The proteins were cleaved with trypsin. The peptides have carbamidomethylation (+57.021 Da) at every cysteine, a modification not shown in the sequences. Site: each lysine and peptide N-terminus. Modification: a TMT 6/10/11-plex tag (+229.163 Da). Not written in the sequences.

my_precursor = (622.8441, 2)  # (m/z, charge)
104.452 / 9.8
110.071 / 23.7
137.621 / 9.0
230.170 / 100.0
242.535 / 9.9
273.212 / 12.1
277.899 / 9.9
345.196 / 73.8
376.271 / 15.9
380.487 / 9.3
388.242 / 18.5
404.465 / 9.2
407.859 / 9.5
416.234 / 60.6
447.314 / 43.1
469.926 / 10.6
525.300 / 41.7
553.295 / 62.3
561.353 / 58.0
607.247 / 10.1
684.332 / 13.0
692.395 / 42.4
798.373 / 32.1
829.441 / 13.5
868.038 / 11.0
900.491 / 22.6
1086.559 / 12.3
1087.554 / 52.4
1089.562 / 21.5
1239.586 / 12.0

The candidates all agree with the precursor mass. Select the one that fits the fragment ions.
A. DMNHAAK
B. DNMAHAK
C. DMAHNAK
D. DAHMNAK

Candidate D, DAHMNAK.

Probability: 0.99
Assigned peaks: y1 at 376.271; y2 at 447.314; y3 at 561.353; y4 at 692.395; y5 at 829.441; y6 at 900.491; b1 at 345.196; b2 at 416.234; b3 at 553.295; b4 at 684.332; b5 at 798.373; a2 at 388.242; a3 at 525.300; imm. H at 110.071; intact tag at 230.170